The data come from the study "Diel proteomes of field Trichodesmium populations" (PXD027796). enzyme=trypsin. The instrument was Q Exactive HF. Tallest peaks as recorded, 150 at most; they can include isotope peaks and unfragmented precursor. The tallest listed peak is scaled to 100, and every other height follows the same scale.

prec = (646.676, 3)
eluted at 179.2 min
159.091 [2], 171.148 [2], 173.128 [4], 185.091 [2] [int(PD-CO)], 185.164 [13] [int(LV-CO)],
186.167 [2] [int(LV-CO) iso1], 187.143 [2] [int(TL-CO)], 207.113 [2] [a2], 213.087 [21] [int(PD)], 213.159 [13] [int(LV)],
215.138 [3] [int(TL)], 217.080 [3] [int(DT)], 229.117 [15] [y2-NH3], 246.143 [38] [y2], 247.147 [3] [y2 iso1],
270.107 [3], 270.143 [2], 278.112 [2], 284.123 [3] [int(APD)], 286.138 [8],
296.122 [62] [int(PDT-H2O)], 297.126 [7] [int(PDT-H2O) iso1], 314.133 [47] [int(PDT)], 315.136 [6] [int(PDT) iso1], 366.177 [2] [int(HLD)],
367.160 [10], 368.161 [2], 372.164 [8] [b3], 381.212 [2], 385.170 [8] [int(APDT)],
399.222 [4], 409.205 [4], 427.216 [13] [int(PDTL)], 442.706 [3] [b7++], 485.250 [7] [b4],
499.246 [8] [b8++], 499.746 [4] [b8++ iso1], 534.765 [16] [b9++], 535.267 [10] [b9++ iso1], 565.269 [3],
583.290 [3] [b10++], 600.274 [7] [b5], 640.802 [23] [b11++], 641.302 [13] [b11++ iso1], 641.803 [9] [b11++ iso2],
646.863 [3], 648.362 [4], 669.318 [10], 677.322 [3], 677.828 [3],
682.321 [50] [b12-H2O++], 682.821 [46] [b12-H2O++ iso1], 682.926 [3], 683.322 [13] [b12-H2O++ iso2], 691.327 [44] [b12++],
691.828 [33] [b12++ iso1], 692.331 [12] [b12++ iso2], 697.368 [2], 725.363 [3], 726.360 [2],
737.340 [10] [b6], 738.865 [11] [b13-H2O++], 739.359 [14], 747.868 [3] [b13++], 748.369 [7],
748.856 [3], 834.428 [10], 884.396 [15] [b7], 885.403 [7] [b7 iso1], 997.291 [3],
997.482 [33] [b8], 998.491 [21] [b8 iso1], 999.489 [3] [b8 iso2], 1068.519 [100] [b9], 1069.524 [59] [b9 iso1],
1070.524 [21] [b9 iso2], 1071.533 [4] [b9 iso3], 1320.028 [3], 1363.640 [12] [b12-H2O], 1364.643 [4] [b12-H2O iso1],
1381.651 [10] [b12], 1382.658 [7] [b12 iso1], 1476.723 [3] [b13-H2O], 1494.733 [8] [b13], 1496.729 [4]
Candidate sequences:
1) AYHLDHFLAPDTLVVLN - 99%
Modifications: none; Formula: C91H136N22O25; Matched intensity: 88%; Cleavages seen: 12 of 16; Stretches of unproven order: A1-H3, L16-N17